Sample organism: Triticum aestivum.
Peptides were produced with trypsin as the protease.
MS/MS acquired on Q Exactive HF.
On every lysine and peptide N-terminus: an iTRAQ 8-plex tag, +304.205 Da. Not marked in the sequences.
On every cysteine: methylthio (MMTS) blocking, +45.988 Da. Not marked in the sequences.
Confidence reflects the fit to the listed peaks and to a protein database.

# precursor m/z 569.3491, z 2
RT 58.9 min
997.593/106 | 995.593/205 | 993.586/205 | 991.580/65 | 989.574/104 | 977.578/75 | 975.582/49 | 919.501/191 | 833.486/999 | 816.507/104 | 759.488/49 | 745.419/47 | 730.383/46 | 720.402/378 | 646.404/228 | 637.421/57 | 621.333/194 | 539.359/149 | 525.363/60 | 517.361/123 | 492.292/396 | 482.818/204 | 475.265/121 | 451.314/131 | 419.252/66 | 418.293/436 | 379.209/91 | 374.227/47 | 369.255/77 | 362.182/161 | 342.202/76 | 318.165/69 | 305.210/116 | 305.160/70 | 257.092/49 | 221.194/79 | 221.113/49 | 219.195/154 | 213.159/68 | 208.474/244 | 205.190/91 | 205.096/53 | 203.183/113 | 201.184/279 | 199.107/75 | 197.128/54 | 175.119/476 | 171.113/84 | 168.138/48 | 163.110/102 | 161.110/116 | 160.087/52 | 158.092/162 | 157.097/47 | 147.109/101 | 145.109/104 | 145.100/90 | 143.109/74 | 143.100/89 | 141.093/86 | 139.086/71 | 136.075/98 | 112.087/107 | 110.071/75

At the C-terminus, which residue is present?
Arginine, symbol R.

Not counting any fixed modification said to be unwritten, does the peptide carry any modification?
No, none to report.

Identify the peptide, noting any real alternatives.
LVELGFR 0.99

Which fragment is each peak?
175.119 [y1] | 379.209 [y3] | 492.292 [y4] | 621.333 [y5] | 720.402 [y6] | 418.293 [b1] | 517.361 [b2] | 646.404 [b3] | 759.488 [b4] | 816.507 [b5] | 158.092 [y1-NH3] | 305.160 [y2-NH3] | 362.182 [y3-NH3] | 475.265 [y4-NH3] | 342.202 [internal-VEL] | 112.087 [imm. R-NH3] | 305.210 [tag ion]

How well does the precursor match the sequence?
The expected m/z is 569.3503, making the error -2.1 ppm.